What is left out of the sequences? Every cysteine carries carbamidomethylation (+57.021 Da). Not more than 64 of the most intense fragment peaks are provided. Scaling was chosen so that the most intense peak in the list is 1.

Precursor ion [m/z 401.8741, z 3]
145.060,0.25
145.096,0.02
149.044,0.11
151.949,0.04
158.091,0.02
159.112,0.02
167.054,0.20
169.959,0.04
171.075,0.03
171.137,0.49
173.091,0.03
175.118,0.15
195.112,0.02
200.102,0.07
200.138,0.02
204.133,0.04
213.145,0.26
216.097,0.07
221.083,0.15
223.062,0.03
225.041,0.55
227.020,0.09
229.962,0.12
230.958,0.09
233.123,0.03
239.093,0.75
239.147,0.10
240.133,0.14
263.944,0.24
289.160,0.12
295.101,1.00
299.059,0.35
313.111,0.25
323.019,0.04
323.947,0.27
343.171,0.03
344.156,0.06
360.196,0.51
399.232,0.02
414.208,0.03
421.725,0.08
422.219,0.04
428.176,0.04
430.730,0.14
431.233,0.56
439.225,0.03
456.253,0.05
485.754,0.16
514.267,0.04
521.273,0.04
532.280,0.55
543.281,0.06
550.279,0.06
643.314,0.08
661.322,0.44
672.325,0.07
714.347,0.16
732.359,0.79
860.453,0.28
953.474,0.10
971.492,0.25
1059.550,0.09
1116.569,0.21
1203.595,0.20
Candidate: SGAQKAETAANR
Posterior probability: 99%
Modifications: none
Molecular formula: C47H82N18O19
Mass error: +0.1 ppm
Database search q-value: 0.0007
Observed mass: 1202.600 Da
Termini: one end was not made by the enzyme
Order taken from the database: none
Peak annotations: 145.060 -> b2, 145.096 -> int TA-CO, 158.091 -> y1-NH3, 173.091 -> int TA, 175.118 -> y1, 200.102 -> int AQ, 200.138 -> int KA, 216.097 -> b3, 289.160 -> y2, 343.171 -> y3-NH3, 344.156 -> b4, 360.196 -> y3, 399.232 -> int AQKA, 414.208 -> y4-NH3, 421.725 -> y8-H2O²⁺, 422.219 -> y8-NH3²⁺, 430.730 -> y8²⁺, 431.233 -> y4, 485.754 -> y9-H2O²⁺, 514.267 -> y5-H2O, 521.273 -> y10-H2O²⁺, 532.280 -> y5, 543.281 -> b6, 550.279 -> y11-NH3²⁺, 643.314 -> y6-H2O, 661.322 -> y6, 672.325 -> b7, 714.347 -> y7-H2O, 732.359 -> y7, 860.453 -> y8, 971.492 -> y9-NH3, 1059.550 -> y10, 1116.569 -> y11, 1203.595 -> precursor

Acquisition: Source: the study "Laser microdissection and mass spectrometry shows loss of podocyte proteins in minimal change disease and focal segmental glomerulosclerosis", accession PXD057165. The specimen is from Homo sapiens. FFPE kidney sections on PEN slides, deparaffinized; glomeruli laser-microdissected; proteins extracted by heating at 98°C in Tris/zwittergent, reduced with TCEP, alkylated with iodoacetamide, digested with trypsin/LysC; label-free LC-MS/MS on Q Exactive. Sample conditions: material: kidney glomeruli (laser-microdissected, FFPE biopsy); clinical group: membranous nephropathy. Proteins were proteolysed with trypsin. The experiment used Q Exactive as its mass spectrometer.